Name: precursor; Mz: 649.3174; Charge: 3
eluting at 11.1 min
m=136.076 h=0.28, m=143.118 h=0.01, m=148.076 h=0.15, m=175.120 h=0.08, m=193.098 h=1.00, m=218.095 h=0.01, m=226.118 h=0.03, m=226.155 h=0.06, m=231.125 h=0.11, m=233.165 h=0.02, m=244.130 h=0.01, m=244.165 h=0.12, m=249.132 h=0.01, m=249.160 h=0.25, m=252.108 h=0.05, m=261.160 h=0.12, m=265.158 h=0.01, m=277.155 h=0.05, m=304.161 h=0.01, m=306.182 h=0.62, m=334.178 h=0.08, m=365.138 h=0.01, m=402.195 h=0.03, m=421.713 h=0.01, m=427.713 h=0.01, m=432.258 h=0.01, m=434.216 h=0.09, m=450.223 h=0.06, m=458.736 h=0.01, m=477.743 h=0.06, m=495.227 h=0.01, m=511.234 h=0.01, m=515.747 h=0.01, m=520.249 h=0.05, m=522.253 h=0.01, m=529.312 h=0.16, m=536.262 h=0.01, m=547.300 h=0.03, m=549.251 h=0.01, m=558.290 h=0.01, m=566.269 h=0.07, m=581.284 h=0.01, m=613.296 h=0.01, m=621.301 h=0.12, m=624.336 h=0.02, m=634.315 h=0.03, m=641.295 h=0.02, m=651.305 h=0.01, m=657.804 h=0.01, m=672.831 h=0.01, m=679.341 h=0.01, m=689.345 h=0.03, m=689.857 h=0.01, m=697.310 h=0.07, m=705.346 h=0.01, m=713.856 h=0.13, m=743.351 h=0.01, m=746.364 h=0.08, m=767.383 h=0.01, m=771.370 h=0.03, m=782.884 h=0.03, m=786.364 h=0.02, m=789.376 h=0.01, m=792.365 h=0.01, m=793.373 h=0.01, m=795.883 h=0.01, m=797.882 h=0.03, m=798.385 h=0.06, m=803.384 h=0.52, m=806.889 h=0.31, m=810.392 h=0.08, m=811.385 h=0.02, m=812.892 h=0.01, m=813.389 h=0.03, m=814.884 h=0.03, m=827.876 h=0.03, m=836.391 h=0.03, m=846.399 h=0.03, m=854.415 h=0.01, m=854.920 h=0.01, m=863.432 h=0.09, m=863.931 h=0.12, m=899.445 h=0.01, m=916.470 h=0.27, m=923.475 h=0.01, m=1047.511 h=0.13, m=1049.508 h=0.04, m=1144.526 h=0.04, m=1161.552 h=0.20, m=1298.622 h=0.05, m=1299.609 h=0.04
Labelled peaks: 175.120 (y(1) +R), 304.161 (y(2) +E), 432.258 (y(3) +K), 529.312 (y(4) +P), 265.158 (y(4)²⁺), 689.345 (y(5) +C[Carbamidomethyl]), 746.364 (y(6) +G), 803.384 (y(7) +G), 402.195 (y(7)²⁺), 916.470 (y(8) +L), 458.736 (y(8)²⁺), 1047.511 (y(9) +M), 1161.552 (y(10) +N), 581.284 (y(10)²⁺), 1298.622 (y(11) +H), 713.856 (y(12)²⁺ +K), 771.370 (y(13)²⁺ +D), 806.889 (y(14)²⁺ +A), 863.432 (y(15)²⁺ +I), 334.178 (b(2) +[Carbamidomethyl]-YI), 520.249 (b(4) +AD), 899.445 (b(7) +KHN), 450.223 (b(7)²⁺), 515.747 (b(8)²⁺ +M), 786.364 (y(7)-NH3), 1144.526 (y(10)-NH3), 641.295 (y(11)-NH3²⁺), 705.346 (y(12)-NH3²⁺), 797.882 (y(14)-H2O²⁺), 798.385 (y(14)-NH3²⁺), 854.920 (y(15)-NH3²⁺), 767.383 (b(6)-H2O), 812.892 (b(14)-H2O²⁺), 813.389 (b(14)-NH3²⁺), 193.098 (a(1)), 306.182 (a(2)), 226.155 (internal PK), 244.130 (internal DK), 252.108 (internal HN), 136.076 (Imm-Y), 863.931 (y(15)²⁺ isotope)
Interpretation: [Carbamidomethyl]-YIADKHNMLGGC[Carbamidomethyl]PKER
Confidence: 85%
Alternative assignments: other - 15%
PTMs: carbamidomethylation on the N-terminus and carbamidomethylation on C12
Calculated monoisotopic mass: 1944.9298 Da
Matched intensity: 71%
Backbone bonds with an ion: 15 of 15
Source protein: Glutathione S-transferase class-mu 26 kDa isozyme (P08515)
Position in protein: 74-89
Precursor neutral mass: 1944.930 Da
Residues whose order the peaks leave open: none

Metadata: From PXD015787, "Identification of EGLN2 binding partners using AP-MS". Source species: Homo sapiens. Protein cleavage by trypsin. Instrument: Q Exactive, HCD.